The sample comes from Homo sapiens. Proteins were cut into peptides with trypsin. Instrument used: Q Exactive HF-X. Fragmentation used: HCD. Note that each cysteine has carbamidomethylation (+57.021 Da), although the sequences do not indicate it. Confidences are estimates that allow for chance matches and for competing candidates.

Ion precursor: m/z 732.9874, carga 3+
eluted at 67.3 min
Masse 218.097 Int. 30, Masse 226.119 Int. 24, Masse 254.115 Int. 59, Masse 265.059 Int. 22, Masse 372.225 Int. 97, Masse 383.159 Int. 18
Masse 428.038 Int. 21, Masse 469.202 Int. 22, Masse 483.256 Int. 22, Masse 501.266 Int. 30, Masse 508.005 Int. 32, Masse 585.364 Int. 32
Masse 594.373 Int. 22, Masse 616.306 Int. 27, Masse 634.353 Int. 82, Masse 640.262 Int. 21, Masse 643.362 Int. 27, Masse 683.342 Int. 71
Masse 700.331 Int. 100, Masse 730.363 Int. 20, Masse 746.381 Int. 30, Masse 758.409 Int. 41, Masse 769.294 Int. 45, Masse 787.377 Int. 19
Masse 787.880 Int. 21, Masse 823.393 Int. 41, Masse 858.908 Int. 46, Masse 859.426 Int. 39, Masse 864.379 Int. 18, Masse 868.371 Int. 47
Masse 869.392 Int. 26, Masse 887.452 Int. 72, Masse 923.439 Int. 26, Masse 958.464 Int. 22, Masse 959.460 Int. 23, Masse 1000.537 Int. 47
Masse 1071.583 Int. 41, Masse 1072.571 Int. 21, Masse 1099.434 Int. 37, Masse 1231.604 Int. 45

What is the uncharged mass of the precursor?
Neutral mass = 3 × (m/z − 1.00728) = 2195.940 Da.

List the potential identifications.
S[Phospho]PSEAADEVCALEEKEPQK (0.95)

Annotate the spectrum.
226.119 = internal PQ, 254.115 = b3-H3PO4+, 265.059 = b2+, 372.225 = y3+, 383.159 = b4-H3PO4+, 483.256 = y4-H2O+, 501.266 = y4+, 616.306 = y10++, 640.262 = b7-H3PO4+, 700.331 = p-H3PO4+++, 730.363 = y12++, 758.409 = y6+, 769.294 = b8-H3PO4+, 787.880 = y13++, 823.393 = y14++, 858.908 = y15++, 864.379 = b16-H3PO4++, 868.371 = b9-H3PO4+, 887.452 = y7+, 923.439 = y16++, 1000.537 = y8+, 1071.583 = y9+, 1099.434 = b11-H3PO4+, 1231.604 = y10+

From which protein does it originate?
Ran-binding protein 3 (RANBP3, Q9H6Z4), residues 219 to 237.

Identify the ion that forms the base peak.
m/z 700.331 represents p-H3PO4+++, namely the whole peptide after loss of phosphoric acid.